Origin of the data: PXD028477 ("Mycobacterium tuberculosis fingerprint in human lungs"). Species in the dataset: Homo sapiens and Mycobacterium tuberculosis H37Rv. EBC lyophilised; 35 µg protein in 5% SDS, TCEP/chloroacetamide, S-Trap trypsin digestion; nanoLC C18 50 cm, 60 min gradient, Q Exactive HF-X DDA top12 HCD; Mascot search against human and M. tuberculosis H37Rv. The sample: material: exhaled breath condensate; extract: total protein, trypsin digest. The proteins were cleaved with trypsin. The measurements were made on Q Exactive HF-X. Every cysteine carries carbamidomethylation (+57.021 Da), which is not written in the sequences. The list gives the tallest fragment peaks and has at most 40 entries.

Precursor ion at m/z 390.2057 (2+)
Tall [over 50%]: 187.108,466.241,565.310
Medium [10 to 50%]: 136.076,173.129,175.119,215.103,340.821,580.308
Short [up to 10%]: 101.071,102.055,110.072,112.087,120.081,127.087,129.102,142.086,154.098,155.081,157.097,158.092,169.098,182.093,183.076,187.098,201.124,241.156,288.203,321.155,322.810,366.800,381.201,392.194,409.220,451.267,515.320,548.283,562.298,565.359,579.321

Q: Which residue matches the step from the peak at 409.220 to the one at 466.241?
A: Difference 57.021, in line with glycine (G) (residue mass 57.021).

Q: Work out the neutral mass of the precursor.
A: Multiplying (m/z − 1.00728) by 2 gives a neutral mass of 778.397 Da.

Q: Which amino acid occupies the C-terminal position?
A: R, that is, arginine.

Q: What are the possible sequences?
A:
* DVVGAYR, 95%

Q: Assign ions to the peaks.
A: 112.087: imm R-NH3, 129.102: internal VG-CO, 136.076: imm Y, 157.097: internal VG, 158.092: y1-NH3, 175.119: y1, 187.108: a2, 215.103: b2, 321.155: y2-NH3, 381.201: parent-H2O++, 392.194: y3-NH3, 409.220: y3, 466.241: y4, 548.283: y5-NH3, 565.310: y5

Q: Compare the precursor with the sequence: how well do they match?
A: Theoretical m/z 390.2060; mass error -0.6 ppm.

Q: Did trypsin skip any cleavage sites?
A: Missed cleavages: none.